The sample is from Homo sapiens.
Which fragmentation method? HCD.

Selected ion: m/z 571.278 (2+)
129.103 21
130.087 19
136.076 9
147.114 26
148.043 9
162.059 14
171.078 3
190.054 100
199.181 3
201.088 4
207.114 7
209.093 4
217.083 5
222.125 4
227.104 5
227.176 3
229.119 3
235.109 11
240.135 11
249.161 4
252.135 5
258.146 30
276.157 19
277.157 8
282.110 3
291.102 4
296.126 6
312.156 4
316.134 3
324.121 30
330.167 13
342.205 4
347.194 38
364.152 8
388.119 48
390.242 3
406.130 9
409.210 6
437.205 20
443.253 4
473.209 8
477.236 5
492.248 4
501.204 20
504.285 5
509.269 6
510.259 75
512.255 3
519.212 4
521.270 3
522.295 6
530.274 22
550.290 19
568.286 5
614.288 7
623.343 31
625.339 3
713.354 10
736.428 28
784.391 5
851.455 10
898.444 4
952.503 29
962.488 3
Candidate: (ac)-M(ox)TDLIYAEK
P(correct): 99%
Formula: C50H80N10O18S | Calculated monoisotopic mass: 1140.5373 Da | Explained intensity: 75% | Backbone bonds with an ion: 8 of 8 | Source protein: Prolyl 4-hydroxylase subunit alpha-2 (P4HA2, O15460) | Position in protein: 30-38 | Organism: Homo sapiens | Measured neutral mass: 1140.541 Da | Order not shown by the fragments: none
Assigned peaks:
y(1)-H2O 129.103
y(1)-NH3 130.087
Y immonium 136.076
y(1) 147.114
a(1) 162.059
b(1) 190.054
internal LI-CO 199.181
internal AE 201.088
internal YA-CO 207.114
internal TD 217.083
b(2)-CH4SO 227.104
internal LI 227.176
internal DL 229.119
internal YA 235.109
internal IY-CO 249.161
y(2)-H2O 258.146
y(2) 276.157
internal IY 277.157
b(2) 291.102
y(3)-NH3 330.167
internal DLI 342.205
y(3) 347.194
internal YAE 364.152
b(3)-H2O 388.119
internal LIY 390.242
b(3) 406.130
internal TDLI 443.253
internal IYAE 477.236
y(4)-H2O 492.248
b(4)-H2O 501.204
y(4) 510.259
b(4) 519.212
b(5)-H2O 614.288
y(5) 623.343
y(6) 736.428
y(7) 851.455
y(8) 952.503